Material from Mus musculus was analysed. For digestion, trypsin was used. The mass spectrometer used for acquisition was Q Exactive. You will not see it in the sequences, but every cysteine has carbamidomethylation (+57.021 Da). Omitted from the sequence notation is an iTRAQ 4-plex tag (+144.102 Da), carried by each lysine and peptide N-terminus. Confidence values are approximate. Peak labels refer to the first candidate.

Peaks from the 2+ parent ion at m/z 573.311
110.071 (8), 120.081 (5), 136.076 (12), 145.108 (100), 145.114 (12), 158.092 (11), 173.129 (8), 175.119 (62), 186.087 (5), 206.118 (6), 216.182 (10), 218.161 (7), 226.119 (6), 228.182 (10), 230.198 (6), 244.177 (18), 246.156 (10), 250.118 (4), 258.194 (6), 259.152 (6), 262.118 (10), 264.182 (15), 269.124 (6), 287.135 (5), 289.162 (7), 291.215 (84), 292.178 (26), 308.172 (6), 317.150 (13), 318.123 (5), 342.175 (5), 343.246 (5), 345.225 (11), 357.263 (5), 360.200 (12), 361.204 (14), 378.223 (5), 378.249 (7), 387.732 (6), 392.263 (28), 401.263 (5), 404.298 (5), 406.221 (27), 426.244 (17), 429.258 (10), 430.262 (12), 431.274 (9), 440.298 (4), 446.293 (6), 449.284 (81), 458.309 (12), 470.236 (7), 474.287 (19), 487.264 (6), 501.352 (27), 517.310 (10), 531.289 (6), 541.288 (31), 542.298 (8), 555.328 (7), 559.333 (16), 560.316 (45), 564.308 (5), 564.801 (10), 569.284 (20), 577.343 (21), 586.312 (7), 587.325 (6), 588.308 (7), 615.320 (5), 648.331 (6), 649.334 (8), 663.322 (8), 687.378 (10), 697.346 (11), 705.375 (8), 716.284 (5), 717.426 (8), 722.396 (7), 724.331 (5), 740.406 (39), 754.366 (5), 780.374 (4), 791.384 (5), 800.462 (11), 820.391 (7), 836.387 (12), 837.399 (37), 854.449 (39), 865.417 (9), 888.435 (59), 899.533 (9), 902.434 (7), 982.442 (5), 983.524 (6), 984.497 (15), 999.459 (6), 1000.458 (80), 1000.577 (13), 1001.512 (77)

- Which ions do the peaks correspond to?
  120.08	Imm-F
136.08	Imm-Y
145.11	tag ion
264.18	a1
269.12	int(QGT-H2O)
287.14	int(QGT)
291.22	y1
292.18	b1
378.22	a2
392.26	y2
406.22	b2
431.27	y3-H2O
449.28	y3
541.29	a3
559.33	y4-H2O
560.32	y4-NH3
564.31	prec-H2O++
564.80	prec-NH3++
569.28	b3
577.34	y4
697.35	b4
722.40	y5-H2O
740.41	y5
754.37	b5
837.40	b6-H2O
854.45	y6

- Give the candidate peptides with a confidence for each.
  FNYQGTK
Reliability: 99%

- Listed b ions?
  b1, b2, b3, b4 and b5.